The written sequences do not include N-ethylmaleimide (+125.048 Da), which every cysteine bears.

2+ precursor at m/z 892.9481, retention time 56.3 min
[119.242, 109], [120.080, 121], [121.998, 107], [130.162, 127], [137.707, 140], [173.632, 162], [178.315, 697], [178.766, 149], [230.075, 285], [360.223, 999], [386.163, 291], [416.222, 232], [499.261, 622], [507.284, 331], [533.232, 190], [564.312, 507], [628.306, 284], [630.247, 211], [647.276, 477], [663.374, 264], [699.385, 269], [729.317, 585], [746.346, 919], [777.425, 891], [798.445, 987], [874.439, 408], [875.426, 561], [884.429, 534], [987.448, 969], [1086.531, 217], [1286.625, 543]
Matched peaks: 120.080 [immonium F] | 416.222 [y4] | 499.261 [b4] | 628.306 [b5] | 699.385 [y7] | 798.445 [y8] | 884.429 [parent-NH3 2+] | 987.448 [b8] | 1086.531 [b9] | 1286.625 [y12]
Plausible peptides:
1. RINDEPFDVPSVPGSR (probable)
Mods: none
Calculated monoisotopic mass: 1783.8853 Da
Bonds covered: 5 of 15
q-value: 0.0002
Measured neutral mass: 1783.882 Da

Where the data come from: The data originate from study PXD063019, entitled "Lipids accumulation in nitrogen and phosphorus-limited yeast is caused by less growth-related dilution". Organisms in this study: Yarrowia lipolytica and Rhodotorula toruloides. Protein digestion was performed with trypsin. Acquired with HCD fragmentation.